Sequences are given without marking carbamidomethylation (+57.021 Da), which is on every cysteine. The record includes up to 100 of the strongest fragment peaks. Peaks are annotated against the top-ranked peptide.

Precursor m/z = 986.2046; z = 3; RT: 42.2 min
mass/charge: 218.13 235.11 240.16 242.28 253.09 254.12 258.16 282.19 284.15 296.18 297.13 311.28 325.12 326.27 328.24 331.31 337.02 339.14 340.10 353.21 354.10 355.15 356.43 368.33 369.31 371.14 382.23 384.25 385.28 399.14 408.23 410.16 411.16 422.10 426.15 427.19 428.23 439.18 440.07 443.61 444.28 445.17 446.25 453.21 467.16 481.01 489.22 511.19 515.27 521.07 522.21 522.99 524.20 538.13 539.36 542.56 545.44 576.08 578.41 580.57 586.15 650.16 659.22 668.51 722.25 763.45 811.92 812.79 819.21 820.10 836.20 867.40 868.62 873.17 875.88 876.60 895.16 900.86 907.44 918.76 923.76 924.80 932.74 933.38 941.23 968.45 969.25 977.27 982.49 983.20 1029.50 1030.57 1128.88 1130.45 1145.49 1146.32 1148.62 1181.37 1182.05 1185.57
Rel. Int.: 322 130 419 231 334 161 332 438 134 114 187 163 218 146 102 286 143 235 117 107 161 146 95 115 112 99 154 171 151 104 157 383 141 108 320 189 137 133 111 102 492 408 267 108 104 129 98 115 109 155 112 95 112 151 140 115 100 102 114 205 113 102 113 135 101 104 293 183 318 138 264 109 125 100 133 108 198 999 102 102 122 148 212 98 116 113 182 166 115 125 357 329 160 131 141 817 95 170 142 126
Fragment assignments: 218.13 y2, 331.31 y3, 444.28 y4, 545.44 y5, 819.21 y8, 410.16 y8²⁺, 1029.50 y10, 1130.45 y11, 811.92 y15²⁺, 875.88 y16²⁺, 1145.49 y22²⁺, 1181.37 y23²⁺, 900.86 y27³⁺, 258.16 b3, 426.15 b5, 240.16 b3-H2O, 408.23 b5-H2O, 820.10 y8 13C
Candidate sequences:
* SVAPALGAGNGVVLKPHEETPICGGTLIAK - confident
Modified residues: only the fixed ones; Formula: C130H218N36O40S; Precursor error: +2.3 ppm; Matched intensity: 30%; Backbone bonds with an ion: 13 of 29; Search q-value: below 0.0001; From protein: Benzaldehyde dehydrogenase YfmT (yfmT, O06478); Location: 163-192; Order not fixed by the main ion series: S1-A3, P4-A5, L6-G7, G9-L14, P16-E19, P21-I22, C23-G25, A29-K30

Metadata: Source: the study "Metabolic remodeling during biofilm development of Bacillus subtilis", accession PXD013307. The sample originates from Bacillus subtilis subsp. subtilis NCIB 3610 = ATCC 6051 = DSM 10. Experimental condition: strain: NCIB 3610; material: pellicle biofilm cells; time: 32 h. Enzyme used for proteolysis: trypsin. Tandem mass spectra were obtained by HCD. Fragment masses are of low resolution, good to about 0.5 m/z.